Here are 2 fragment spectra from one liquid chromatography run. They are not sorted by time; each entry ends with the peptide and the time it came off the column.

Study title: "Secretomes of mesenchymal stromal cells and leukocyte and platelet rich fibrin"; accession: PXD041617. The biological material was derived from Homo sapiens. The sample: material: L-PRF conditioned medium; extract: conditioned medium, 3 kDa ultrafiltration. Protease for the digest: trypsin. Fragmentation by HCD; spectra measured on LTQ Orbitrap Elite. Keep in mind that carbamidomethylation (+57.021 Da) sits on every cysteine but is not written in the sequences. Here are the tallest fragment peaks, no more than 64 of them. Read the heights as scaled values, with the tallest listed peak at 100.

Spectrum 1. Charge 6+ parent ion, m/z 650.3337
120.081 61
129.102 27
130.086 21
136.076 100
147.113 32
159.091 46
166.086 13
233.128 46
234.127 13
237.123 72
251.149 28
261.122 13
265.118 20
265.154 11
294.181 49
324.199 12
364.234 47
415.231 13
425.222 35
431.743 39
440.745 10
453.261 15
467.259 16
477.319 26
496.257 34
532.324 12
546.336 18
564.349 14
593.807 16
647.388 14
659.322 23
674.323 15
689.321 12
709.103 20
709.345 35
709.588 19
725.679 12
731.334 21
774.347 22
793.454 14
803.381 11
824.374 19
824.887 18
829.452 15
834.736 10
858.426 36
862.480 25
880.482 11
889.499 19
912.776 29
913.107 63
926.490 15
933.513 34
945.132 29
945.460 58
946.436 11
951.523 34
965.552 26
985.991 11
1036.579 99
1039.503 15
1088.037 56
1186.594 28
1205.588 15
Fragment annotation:
- y_1 +K, 147.113
- y_2 +F, 294.181
- y_3 +M, 425.222
- y_4 +A, 496.257
- y_5 +Y, 659.322
- y_6 +D, 774.347
- y_8 +TA, 946.436
- y_12++, 674.323
- y_13++ +N, 731.334
- y_14++ +W, 824.374
- y_21+++, 834.736
- y_22+++ +A, 858.426
- y_23+++ +Y, 912.776
- y_24+++ +P, 945.132
- b_2 +IH, 251.149
- b_3 +L, 364.234
- b_4 +I, 477.319
- b_5 +S, 564.349
- b_7 +TQ, 793.454
- b_8 +S, 880.482
- b_8++, 440.745
- b_9 +A, 951.523
- y_1-H2O, 129.102
- y_1-NH3, 130.086
- b_5-H2O, 546.336
- b_6-H2O, 647.388
- b_6-H2O++, 324.199
- b_8-H2O, 862.480
- b_8-H2O++, 431.743
- b_9-H2O, 933.513
- b_9-H2O++, 467.259
- internal PY-CO, 233.128
- internal PY, 261.122
- Imm-F, 120.081
- Imm-Y, 136.076
- Imm-W, 159.091
- y_23+++ 13C, 913.107
- y_24+++ 13C, 945.460
Peptide: IHLISTQSAIPYALRVELEDWNGRTSTADYAMFK, probability 99%
Elution time: 130.8 minutes

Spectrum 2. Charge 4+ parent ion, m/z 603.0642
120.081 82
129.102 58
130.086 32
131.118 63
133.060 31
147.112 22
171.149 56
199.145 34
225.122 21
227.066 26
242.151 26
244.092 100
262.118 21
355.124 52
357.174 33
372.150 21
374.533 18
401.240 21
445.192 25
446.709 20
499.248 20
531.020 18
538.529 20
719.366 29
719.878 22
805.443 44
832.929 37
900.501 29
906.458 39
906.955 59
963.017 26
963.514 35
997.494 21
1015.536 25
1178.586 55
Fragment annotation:
- y_1 +K, 147.112
- y_7, 900.501
- y_8 +D, 1015.536
- y_9 +Y, 1178.586
- y_11++ +MK, 719.366
- y_13++ +NL, 832.929
- y_14++ +F, 906.458
- y_15++ +I, 963.017
- b_2 +LQ, 242.151
- b_3 +D, 357.174
- y_1-H2O, 129.102
- y_1-NH3, 130.086
- y_8-H2O, 997.494
- b_2-NH3, 225.122
- internal QDQ, 372.150
- Imm-F, 120.081
- y_14++ 13C, 906.955
- y_15++ 13C, 963.514
Peptide: LQDQIFNLMKYDSYSRFLK, probability 99%
Elution time: 118.2 minutes